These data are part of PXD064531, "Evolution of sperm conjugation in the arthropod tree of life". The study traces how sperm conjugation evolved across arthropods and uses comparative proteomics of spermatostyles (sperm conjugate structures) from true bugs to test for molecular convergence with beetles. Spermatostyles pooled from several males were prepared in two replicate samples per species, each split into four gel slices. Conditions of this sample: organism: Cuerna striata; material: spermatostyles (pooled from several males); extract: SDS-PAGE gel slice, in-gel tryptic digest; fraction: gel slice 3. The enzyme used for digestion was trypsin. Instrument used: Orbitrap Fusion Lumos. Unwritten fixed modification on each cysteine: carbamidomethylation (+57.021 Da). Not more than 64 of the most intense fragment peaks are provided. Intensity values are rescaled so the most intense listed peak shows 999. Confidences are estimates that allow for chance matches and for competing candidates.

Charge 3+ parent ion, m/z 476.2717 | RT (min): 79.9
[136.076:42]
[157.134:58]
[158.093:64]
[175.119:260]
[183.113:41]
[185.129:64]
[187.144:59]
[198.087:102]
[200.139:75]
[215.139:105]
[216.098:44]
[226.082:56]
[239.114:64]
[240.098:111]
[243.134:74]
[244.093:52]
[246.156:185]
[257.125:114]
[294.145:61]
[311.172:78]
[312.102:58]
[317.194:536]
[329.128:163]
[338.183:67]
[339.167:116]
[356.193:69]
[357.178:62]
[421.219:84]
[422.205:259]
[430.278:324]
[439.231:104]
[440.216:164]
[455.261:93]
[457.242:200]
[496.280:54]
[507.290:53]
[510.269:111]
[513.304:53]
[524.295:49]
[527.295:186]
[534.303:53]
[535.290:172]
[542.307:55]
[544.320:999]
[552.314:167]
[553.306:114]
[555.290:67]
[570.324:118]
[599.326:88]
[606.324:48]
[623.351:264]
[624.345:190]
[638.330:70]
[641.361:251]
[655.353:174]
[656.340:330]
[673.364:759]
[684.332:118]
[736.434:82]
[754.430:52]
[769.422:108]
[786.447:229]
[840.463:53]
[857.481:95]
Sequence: QQVTLALENLAAR [99%]
Modified residues: none
Formula: C61H107N19O20
Theoretical neutral mass: 1425.7940 Da
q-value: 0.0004
From protein: EF-hand domain-containing protein (g.40047, A0A1B6ER75)
Precursor neutral mass: 1425.793 Da
Peak annotations:
- 175.119: y1 +R
- 246.156: y2 +A
- 317.194: y3 +A
- 430.278: y4 +L
- 544.320: y5 +N
- 673.364: y6 +E
- 786.447: y7 +L
- 857.481: y8 +A
- 257.125: b2 +QQ
- 356.193: b3 +V
- 457.242: b4 +T
- 570.324: b5 +L
- 641.361: b6 +A
- 158.093: y1-NH3
- 527.295: y5-NH3
- 655.353: y6-H2O
- 656.340: y6-NH3
- 769.422: y7-NH3
- 840.463: y8-NH3
- 239.114: b2-H2O
- 240.098: b2-NH3
- 338.183: b3-H2O
- 339.167: b3-NH3
- 439.231: b4-H2O
- 440.216: b4-NH3
- 552.314: b5-H2O
- 623.351: b6-H2O
- 736.434: b7-H2O
- 157.134: int(LA-CO)
- 185.129: int(LA)
- 187.144: int(TL-CO)
- 215.139: int(TL)
- 216.098: int(EN-CO)
- 226.082: int(EN-H2O)
- 243.134: int(LE)
- 244.093: int(EN)
- 357.178: int(LEN)